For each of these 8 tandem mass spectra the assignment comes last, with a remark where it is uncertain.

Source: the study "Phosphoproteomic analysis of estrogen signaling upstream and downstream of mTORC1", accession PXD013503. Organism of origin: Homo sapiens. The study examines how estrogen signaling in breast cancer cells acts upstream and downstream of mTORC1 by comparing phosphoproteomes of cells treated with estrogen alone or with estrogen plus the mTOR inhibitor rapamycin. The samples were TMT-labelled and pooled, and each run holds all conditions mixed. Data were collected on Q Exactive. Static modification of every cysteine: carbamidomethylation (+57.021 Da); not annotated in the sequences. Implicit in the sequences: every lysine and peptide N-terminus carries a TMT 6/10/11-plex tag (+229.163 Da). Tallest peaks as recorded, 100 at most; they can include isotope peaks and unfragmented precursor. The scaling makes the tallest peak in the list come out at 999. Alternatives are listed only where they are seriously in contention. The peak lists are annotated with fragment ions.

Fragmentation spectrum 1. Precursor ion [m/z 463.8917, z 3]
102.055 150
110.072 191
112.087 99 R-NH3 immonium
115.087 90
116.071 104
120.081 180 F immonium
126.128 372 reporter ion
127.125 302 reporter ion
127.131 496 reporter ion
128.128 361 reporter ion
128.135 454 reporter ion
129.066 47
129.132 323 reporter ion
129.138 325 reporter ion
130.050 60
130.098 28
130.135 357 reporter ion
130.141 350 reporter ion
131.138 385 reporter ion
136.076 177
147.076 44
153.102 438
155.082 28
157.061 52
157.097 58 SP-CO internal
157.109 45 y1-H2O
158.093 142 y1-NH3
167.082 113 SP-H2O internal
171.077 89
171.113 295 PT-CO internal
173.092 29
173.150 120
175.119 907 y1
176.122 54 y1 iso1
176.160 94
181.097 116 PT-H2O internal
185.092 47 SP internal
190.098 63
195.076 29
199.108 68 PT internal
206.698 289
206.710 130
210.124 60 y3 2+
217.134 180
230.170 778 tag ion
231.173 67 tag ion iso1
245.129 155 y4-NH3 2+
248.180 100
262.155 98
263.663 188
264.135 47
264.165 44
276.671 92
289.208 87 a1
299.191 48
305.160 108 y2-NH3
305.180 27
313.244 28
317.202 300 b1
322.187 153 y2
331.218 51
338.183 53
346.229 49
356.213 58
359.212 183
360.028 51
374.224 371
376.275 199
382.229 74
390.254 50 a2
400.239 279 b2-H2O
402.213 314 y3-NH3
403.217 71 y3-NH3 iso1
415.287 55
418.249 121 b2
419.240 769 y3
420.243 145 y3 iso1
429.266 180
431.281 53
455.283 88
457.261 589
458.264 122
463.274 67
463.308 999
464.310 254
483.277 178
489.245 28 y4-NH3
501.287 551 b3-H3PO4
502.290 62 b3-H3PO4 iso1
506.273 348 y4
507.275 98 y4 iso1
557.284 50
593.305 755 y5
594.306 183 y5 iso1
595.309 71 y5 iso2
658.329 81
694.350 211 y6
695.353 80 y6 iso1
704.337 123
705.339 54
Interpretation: STT(+79.97)PTSSPFR
ID confidence: probable
Competing matches: -

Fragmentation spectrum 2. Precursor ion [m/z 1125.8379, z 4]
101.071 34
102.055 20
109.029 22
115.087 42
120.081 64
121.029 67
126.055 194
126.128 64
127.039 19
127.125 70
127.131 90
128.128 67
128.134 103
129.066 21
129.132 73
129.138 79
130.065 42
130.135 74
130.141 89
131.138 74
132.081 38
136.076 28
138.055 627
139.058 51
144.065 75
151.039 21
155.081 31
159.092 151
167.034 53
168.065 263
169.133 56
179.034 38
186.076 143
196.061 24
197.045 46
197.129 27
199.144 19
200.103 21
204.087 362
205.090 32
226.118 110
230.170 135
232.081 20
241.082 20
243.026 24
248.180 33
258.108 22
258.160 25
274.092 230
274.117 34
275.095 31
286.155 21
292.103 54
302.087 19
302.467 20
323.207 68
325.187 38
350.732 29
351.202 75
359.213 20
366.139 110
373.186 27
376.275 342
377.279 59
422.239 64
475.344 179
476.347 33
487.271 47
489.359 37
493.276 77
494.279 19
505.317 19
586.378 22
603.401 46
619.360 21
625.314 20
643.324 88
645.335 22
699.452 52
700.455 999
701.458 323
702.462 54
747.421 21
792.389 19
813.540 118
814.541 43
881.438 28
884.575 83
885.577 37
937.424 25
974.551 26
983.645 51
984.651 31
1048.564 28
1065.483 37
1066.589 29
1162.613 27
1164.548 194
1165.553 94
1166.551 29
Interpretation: none found

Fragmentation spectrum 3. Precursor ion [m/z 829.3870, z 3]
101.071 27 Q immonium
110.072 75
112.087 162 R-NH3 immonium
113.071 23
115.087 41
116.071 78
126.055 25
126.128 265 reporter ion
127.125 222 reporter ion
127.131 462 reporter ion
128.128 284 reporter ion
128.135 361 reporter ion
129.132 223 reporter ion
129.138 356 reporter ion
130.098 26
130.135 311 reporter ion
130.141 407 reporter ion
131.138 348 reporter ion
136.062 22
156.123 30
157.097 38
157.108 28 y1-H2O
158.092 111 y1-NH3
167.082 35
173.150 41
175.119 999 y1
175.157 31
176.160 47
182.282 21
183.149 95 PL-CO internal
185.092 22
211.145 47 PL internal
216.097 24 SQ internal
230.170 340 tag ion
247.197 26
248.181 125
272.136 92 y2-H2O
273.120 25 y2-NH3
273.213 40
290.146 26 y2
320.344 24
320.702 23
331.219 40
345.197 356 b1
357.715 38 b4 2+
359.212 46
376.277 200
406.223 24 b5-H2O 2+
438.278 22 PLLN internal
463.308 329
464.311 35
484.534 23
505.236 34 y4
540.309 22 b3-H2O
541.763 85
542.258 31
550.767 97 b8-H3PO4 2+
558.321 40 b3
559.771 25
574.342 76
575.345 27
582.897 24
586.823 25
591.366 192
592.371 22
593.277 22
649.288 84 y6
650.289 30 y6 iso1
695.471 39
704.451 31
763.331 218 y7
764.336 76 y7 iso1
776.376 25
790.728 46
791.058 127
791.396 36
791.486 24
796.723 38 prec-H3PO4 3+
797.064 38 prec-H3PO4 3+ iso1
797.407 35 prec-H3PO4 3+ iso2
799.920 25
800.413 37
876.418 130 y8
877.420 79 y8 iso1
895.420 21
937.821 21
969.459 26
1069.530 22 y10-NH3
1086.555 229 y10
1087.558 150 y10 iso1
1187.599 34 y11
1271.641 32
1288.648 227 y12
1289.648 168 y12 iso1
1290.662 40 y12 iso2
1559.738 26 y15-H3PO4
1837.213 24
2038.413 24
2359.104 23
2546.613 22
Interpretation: DGRRDSS(+79.97)DTTPLLNGSSQDR
ID confidence: possible
Competing matches: DGRRDS(+79.97)SDTTPLLNGSSQDR - possible
Too few site-determining ions to place the modification firmly.

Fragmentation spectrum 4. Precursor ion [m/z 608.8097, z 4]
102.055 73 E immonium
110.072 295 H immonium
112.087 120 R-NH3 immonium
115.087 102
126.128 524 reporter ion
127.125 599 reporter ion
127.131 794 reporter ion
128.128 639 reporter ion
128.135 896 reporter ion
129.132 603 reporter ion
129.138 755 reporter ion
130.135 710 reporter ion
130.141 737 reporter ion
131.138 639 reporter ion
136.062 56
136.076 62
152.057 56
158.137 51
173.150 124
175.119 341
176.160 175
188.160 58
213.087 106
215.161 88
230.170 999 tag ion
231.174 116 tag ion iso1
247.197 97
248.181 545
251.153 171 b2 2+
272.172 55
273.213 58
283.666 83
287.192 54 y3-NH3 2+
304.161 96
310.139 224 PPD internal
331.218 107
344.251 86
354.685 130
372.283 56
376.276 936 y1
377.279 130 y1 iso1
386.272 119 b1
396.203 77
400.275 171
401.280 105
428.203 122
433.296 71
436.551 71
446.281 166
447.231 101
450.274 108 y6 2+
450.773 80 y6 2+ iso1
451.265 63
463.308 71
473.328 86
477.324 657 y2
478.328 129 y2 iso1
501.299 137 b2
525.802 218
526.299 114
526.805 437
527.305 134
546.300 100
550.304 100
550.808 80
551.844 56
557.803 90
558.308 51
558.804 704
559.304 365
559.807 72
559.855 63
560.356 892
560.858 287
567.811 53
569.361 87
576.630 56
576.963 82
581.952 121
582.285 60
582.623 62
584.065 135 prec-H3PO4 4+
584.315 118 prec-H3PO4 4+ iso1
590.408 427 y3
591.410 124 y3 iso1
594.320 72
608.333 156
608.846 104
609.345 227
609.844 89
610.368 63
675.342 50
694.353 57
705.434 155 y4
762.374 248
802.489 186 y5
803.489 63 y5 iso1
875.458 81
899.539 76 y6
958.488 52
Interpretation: RDHS(+79.97)NNDREVPPDLTK selected as M+1
ID confidence: confident
Competing matches: -

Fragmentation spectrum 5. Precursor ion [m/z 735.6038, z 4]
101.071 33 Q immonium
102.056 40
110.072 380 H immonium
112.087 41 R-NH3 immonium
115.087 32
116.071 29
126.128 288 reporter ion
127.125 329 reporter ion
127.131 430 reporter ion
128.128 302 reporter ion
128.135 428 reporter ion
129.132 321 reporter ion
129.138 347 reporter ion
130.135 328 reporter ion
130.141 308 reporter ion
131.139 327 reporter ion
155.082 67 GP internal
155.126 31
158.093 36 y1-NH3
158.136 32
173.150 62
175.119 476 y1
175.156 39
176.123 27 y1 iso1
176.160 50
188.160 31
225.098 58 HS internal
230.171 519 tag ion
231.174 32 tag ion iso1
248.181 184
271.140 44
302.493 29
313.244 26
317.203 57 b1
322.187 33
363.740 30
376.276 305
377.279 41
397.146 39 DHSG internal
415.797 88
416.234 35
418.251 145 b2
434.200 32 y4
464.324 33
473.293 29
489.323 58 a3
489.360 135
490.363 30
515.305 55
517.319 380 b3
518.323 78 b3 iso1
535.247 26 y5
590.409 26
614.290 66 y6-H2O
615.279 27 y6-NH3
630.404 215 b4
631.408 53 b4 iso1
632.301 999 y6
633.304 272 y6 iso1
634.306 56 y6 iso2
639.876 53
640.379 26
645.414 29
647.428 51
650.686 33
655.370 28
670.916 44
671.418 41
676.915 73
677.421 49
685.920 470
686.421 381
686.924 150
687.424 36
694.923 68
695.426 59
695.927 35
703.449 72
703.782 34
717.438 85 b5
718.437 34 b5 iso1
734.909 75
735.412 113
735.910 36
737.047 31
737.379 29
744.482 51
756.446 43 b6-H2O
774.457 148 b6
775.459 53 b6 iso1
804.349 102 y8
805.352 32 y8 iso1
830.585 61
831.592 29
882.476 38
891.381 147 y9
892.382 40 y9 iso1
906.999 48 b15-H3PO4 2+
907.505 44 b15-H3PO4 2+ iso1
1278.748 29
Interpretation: STVISGPGTGKGS(+79.97)QDHSGDPTSGDR selected as M+1
ID confidence: probable
Competing matches: STVISGPGT(+79.97)GKGSQDHSGDPTSGDR selected as M+1 - unlikely
Too few site-determining ions to place the modification firmly.

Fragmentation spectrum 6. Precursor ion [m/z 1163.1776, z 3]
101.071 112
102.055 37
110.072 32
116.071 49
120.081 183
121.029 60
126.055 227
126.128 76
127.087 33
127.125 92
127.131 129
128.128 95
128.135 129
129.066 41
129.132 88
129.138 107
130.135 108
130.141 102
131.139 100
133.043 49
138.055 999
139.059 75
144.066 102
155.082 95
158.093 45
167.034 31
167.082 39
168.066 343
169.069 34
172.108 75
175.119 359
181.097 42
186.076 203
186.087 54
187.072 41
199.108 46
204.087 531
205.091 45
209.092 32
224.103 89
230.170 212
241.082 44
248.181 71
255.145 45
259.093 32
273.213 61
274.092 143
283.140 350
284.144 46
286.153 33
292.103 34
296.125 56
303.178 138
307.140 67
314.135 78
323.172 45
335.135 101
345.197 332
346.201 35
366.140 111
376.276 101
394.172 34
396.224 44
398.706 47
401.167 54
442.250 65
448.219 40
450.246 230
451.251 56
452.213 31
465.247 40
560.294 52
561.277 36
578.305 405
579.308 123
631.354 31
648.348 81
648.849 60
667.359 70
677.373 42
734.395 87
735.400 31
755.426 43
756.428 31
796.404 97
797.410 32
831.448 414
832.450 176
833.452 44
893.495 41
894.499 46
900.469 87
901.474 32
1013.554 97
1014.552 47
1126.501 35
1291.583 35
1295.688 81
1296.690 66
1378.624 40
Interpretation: unidentified

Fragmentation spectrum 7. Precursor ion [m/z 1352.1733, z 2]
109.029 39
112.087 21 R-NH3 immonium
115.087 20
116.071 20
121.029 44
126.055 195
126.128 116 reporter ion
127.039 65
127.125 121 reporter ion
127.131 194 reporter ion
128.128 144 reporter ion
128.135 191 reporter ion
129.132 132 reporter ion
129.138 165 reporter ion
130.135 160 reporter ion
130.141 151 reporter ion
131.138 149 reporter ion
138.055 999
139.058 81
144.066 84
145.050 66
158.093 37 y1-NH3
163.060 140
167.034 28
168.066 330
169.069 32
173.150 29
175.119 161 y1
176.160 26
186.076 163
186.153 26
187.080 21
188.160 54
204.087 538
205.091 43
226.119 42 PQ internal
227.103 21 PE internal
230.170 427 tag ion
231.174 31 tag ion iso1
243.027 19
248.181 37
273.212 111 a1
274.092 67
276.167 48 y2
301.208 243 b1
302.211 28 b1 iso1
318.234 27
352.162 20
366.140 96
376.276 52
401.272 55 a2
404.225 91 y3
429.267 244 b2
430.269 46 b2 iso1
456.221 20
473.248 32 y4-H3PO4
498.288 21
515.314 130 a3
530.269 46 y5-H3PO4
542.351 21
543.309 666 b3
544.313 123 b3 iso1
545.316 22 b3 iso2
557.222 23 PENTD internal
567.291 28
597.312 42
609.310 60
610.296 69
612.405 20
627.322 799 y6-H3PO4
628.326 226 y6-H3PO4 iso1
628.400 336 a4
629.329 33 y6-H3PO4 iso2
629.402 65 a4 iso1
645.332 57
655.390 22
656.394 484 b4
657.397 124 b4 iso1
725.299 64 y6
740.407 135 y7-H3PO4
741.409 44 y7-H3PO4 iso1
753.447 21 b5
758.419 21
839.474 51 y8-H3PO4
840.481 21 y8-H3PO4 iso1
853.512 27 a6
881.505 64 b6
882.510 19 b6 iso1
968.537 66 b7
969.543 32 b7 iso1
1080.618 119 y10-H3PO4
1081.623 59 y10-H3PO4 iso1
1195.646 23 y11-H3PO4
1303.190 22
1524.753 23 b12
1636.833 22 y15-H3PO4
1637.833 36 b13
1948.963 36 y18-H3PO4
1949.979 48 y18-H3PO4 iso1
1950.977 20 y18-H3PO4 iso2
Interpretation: AQNLPQSPENTDLQVIPGS(+79.97)QTR selected as M+1
ID confidence: confident
Competing matches: -

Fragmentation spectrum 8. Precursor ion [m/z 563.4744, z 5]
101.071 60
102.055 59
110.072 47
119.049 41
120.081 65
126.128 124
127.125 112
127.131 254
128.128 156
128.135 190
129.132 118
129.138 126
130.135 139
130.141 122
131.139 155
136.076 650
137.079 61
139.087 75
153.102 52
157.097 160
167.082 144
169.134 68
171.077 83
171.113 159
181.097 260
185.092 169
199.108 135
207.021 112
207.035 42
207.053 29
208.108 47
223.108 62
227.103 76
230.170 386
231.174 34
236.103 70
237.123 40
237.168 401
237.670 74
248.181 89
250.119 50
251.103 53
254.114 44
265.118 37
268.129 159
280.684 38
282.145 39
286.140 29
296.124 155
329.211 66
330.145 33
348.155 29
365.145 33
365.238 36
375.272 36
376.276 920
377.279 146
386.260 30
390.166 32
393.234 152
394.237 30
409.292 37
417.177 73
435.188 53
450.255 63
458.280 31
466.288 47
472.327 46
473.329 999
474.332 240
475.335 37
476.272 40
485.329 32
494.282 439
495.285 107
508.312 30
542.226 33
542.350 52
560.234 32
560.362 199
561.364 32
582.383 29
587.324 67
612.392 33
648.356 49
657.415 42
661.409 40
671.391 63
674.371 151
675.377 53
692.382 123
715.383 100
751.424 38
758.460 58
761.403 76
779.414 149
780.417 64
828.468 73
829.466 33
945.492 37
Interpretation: none found